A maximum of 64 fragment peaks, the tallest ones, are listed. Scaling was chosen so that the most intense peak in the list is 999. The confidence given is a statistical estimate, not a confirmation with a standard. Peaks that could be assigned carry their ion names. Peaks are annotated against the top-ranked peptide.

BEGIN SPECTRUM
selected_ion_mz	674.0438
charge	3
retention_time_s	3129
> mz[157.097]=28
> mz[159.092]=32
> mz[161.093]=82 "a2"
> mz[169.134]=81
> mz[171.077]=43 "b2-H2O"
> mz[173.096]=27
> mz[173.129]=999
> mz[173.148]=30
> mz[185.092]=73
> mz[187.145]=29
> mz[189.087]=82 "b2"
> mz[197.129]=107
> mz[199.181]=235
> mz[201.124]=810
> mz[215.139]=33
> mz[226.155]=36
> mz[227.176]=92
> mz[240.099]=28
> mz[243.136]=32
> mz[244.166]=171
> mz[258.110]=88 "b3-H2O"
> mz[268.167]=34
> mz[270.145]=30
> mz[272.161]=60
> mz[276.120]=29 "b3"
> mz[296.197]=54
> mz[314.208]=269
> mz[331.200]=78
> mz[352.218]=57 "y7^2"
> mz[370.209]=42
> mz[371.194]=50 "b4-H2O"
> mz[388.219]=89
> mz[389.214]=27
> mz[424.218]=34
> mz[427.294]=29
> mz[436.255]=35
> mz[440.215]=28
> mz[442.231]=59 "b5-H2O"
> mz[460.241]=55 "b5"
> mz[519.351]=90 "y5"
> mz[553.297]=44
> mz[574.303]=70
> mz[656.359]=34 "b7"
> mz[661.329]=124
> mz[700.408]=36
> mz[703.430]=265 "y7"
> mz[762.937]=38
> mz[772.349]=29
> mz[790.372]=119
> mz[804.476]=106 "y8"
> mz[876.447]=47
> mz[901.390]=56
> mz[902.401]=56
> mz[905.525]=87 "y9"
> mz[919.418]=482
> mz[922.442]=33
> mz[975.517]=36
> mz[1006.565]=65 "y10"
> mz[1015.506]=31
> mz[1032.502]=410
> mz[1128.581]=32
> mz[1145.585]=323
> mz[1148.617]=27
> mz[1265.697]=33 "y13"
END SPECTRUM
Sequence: TSSLAPVVGTTTTTPSPSAIK[Label:2H(4)]
Est. probability: 99%
Modifications: a SILAC label on K21
Calculated monoisotopic mass: 2019.1038 Da
Precursor mass error: +2.9 ppm
Explained intensity: 18%
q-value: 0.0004
Source protein: Proline-rich protein PRCC (PRCC, Q92733)
Position in protein: 226-246
Species: Homo sapiens
Measured neutral mass: 2019.110 Da
Residues whose order the peaks leave open: T1-S2, L4-A5, P6-V7, G9-T11, P15-S16, P17-K21

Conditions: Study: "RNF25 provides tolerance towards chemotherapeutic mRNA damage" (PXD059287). Organism of origin: Homo sapiens. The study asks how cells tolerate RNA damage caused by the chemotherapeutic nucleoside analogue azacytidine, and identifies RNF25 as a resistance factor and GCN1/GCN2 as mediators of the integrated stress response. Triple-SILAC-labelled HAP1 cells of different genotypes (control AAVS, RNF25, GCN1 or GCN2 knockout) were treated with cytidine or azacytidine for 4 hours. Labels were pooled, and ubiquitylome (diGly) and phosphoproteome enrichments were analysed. The protease here was trypsin. Instrument: Q Exactive Plus; fragmentation: HCD.